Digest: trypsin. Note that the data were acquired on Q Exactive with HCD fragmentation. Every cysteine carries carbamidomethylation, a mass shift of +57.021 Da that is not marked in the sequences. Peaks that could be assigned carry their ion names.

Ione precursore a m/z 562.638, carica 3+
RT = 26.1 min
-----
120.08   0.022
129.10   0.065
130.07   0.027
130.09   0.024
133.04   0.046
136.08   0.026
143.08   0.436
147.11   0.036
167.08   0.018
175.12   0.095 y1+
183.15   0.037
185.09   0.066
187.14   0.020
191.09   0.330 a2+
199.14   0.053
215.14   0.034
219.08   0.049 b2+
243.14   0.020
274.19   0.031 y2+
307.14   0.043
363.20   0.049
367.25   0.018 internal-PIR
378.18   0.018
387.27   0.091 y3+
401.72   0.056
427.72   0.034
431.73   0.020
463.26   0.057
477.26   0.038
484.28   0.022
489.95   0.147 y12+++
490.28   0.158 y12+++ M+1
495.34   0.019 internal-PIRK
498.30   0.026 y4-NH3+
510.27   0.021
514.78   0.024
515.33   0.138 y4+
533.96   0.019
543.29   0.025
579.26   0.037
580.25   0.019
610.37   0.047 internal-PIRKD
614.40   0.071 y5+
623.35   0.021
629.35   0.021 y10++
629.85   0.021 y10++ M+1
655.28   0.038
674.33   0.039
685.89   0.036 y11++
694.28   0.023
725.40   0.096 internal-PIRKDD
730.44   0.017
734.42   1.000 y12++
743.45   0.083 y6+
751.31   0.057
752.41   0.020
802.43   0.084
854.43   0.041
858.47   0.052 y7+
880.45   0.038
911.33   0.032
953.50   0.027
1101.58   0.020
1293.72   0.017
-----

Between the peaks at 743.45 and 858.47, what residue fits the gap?
Gap 115.02: aspartate (D), residue mass 115.03.

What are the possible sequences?
1. SMPIRKDDEVQIVR - 99%